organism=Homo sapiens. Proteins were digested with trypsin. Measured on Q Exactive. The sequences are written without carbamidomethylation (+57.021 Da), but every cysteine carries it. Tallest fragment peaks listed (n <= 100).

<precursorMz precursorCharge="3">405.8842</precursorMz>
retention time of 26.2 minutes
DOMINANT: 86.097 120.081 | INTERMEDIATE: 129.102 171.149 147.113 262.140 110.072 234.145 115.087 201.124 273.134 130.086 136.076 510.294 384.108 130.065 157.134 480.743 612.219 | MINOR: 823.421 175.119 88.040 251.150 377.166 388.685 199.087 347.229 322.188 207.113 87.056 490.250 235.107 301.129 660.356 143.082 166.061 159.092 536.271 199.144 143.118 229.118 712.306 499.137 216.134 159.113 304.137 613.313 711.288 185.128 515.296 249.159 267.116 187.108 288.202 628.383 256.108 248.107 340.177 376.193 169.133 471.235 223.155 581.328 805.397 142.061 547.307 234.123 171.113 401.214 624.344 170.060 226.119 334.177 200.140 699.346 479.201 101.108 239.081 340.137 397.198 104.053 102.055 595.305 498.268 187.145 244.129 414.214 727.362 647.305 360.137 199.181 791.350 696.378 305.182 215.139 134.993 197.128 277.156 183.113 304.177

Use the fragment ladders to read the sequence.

Neutral precursor mass: 1214.631 Da, from m/z 405.8842 at charge 3+.

y ladder, starting at 19.018 for water plus a proton, read from the C-terminus:
y1 147.113: +128.095 = K
y2 262.140: +115.027 = D
y3 377.166: +115.026 = D
y4 490.250: +113.084 = L/I
y6 660.356: +170.106 = a gap that fits A + V, or G + L/I (order open)
y7 823.421: +163.065 = Y
The gap from the last y ion to the whole peptide (MH+) is 392.22, which corresponds to an unread stretch

b ions read from the N-terminal end; the starting point is a proton (1.007):
b2 143.082: +142.075 = perhaps A + A
b? 613.313: +470.231 = an unread stretch

From b 143.082, y 823.421 and the neutral mass: 250.14 = a gap that fits H + L/I (order open)
From b 613.313, y 660.356 and the neutral mass: 57.02 = G
From b 613.313, y 490.250 and the neutral mass: 113.08 = L/I

Sequence with mass gaps: <142.075><250.14>YGLLDDK. Mass does not tell L from I, so L stands for either.

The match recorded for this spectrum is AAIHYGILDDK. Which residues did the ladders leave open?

142.075: AA, 142.074 by calculation
250.14: IH, 250.143 by calculation
Its calculated mass is 1214.630 Da, and the precursor gives 1214.631.

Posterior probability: 0.99
Marked peaks:
| m/z | ion |
|---|---|
| 86.097 | imm. L/I |
| 88.040 | imm. D |
| 101.108 | imm. K |
| 110.072 | imm. H |
| 115.087 | a2 |
| 129.102 | y1-H2O |
| 130.086 | y1-NH3 |
| 136.076 | imm. Y |
| 143.082 | b2 |
| 147.113 | y1 |
| 244.129 | y2-H2O |
| 262.140 | y2 |
| 322.188 | int(AIH) |
| 334.177 | int(YGI) |
| 360.137 | y3-NH3 |
| 377.166 | y3 |
| 414.214 | int(IHY) |
| 471.235 | int(IHYG) |
| 480.743 | y8 2+ |
| 490.250 | y4 |
| 595.305 | b6-H2O |
| 613.313 | b6 |
| 660.356 | y6 |
| 823.421 | y7 |